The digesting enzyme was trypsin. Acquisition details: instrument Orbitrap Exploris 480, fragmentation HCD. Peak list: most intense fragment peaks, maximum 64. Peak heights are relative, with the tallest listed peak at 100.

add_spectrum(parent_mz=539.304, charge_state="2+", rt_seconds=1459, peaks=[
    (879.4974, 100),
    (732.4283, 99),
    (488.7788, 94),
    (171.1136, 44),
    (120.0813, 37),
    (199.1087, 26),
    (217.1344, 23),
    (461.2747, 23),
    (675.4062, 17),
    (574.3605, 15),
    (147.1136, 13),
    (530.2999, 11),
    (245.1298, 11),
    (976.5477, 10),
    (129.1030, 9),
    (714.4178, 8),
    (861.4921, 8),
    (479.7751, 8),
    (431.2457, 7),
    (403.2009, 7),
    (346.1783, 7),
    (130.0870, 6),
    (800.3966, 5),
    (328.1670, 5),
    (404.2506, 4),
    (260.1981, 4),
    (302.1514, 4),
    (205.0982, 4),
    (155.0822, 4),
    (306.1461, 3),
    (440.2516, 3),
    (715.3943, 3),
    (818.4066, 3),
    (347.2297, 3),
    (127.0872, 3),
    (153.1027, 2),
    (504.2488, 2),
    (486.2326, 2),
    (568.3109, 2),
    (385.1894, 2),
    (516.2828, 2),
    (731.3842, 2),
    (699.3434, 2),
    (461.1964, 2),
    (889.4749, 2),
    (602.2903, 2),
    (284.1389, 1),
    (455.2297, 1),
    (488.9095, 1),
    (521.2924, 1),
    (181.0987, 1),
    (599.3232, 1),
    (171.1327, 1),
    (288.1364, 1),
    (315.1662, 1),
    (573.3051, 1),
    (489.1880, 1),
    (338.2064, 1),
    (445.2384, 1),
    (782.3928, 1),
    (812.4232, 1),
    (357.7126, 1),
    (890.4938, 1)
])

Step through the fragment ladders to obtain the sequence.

Precursor m/z 539.304, charge 2+, neutral mass 1076.593 Da.

y series, reading in from the C-terminus, initial value water plus a proton (19.018):
y1 147.1136: +128.0958 = K
y2 260.1981: +113.0845 = L/I
y3 347.2297: +87.0316 = S
y4 404.2506: +57.0209 = G
y5 461.2747: +57.0241 = G
y6 574.3605: +113.0858 = L/I
y7 675.4062: +101.0457 = T
y8 732.4283: +57.0221 = G
y9 879.4974: +147.0691 = F
y10 976.5477: +97.0503 = P
Gap from the last y ion to MH+: 101.05 = T

Reading from the N-terminal end, the b series starts at a proton (1.007):
b2 199.1087: +198.1014 = a gap consistent with P + T
b3 346.1783: +147.0696 = F
b4 403.2009: +57.0226 = G
b5 504.2488: +101.0479 = T
b(n) 731.3842: +227.1354 = a gap consistent with A + R, or L/I + N, or Q + V
b(n) 818.4066: +87.0224 = S
From the final b ion to the full peptide (MH+, water subtracted): 241.18 = a gap consistent with K + L/I

It matches TPFGTLGGSLK, which is 1076.587 Da by calculation. Telling L from I takes more than these masses.

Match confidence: 0.99
Annotation:
120.0813	immonium F
129.1030	y1-H2O
130.0870	y1-NH3
147.1136	y1
171.1136	a2
181.0987	b2-H2O
199.1087	b2
205.0982	FG internal
217.1344	PF-CO internal
245.1298	PF internal
260.1981	y2
288.1364	FGT-H2O internal
302.1514	PFG internal
306.1461	FGT internal
315.1662	LGGS internal
328.1670	b3-H2O
338.2064	y7 2+
346.1783	b3
347.2297	y3
357.7126	y8-H2O 2+
385.1894	b4-H2O
403.2009	b4
404.2506	y4
431.2457	y9-H2O 2+
440.2516	y9 2+
461.2747	y5
479.7751	y10-H2O 2+
486.2326	b5-H2O
488.7788	y10 2+
504.2488	b5
516.2828	PFGTL internal
530.2999	p-H2O 2+
573.3051	PFGTLG internal
574.3605	y6
599.3232	b6-H2O
675.4062	y7
714.4178	y8-H2O
715.3943	y8-NH3
731.3842	b8
732.4283	y8
800.3966	b9-H2O
818.4066	b9
861.4921	y9-H2O
879.4974	y9
976.5477	y10